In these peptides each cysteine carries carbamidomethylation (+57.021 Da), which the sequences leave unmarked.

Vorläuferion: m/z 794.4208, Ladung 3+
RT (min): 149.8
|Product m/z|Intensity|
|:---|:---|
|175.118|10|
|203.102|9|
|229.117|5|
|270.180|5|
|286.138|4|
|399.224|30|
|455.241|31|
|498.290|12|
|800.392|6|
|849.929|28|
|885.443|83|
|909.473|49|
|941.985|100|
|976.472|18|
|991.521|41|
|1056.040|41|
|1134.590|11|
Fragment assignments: 175.118 y1; 229.117 internal-VE; 270.180 b3; 286.138 internal-GVE; 399.224 b4; 455.241 y8^2; 498.290 b5; 800.392 y14^2; 849.929 y15^2; 885.443 y16^2; 909.473 y8; 941.985 y17^2; 991.521 y18^2; 1056.040 y19^2
Putative peptide: LGVEVIAVDRYANAPAMQVAHR selected as M+1, probability 0.90
Mods: none
Chemical formula: C104H170N32O30S
Monoisotopic mass: 2379.2481 Da
Matched intensity: 92%
Precursor neutral mass: 2380.241 Da (M+1 peak)
Order not shown by the fragments: L1-V3, D9-A14, P15-H21

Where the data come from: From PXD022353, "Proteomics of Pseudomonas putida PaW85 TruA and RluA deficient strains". The sample was obtained from Pseudomonas putida KT2440. Sample details: strain: PaW85 (KT2440 isogenic); material: whole cells; genotype: truA deletion; medium: M9 glucose + casamino acids; time: mid-log phase. Protein digestion was performed with trypsin. Analysis was carried out on LTQ Orbitrap XL.